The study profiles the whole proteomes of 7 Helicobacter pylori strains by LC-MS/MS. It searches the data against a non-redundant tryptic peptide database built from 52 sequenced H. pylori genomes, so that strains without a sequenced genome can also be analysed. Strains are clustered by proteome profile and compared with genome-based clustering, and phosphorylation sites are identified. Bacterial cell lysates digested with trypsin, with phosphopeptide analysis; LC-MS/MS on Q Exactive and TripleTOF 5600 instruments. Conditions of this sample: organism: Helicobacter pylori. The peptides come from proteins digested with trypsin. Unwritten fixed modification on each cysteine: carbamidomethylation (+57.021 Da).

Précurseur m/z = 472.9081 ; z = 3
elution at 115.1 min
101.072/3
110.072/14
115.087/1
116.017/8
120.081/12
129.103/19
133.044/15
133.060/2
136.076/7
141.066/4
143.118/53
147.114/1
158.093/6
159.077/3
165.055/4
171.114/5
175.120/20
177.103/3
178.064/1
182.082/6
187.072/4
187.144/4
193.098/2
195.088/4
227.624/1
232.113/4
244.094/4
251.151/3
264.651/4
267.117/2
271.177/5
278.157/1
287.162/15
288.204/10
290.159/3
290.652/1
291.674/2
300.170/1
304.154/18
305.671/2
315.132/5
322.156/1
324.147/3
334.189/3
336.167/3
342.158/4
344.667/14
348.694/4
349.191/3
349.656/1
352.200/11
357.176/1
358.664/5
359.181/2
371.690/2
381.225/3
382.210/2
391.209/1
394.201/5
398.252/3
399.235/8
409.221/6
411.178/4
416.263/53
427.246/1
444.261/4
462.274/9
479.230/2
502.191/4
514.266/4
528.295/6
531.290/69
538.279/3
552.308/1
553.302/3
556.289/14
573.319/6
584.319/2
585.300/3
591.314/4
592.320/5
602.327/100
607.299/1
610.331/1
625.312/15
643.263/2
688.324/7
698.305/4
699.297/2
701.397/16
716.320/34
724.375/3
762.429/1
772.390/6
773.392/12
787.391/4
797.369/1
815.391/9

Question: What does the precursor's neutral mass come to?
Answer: That works out to 1415.702 Da: (m/z − 1.00728) × 3.

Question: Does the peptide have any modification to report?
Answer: None to report.

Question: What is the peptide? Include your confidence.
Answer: TLHGFCVADQLR
P(correct): 99%

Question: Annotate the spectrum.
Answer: {"y1": 175.120, "y2": 288.204, "y3": 416.263, "y4": 531.290, "y5": 602.327, "y6": 701.397, "b3": 352.200, "b4": 409.221, "b5": 556.289, "b6": 716.320, "b6²⁺": 358.664, "b7": 815.391, "y1-NH3": 158.093, "y2-NH3": 271.177, "y3-H2O": 398.252, "y3-NH3": 399.235, "y4-NH3": 514.266, "y5-H2O": 584.319, "y5-NH3": 585.300, "b3-H2O": 334.189, "b4-H2O": 391.209, "b5-H2O": 538.279, "b6-H2O": 698.305, "b6-H2O²⁺": 349.656, "a2": 187.144, "a4": 381.225, "a5": 528.295, "a6": 688.324, "a7": 787.391, "VA-CO internal": 143.118, "AD-CO internal": 159.077, "VA internal": 171.114, "AD internal": 187.072, "HG internal": 195.088, "DQ internal": 244.094, "LH internal": 251.151, "ADQ internal": 315.132, "HGF internal": 342.158, "DQL internal": 357.176, "HGFC internal": 502.191, "Imm-Q": 101.072, "Imm-H": 110.072, "Imm-F": 120.081, "Imm-C(cam)": 133.044}

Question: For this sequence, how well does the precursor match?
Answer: We calculate m/z 472.9066, so the error is +3.2 ppm.

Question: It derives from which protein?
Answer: Aspartate-semialdehyde dehydrogenase (asd, O25801, Helicobacter pylori), residues 317 to 328.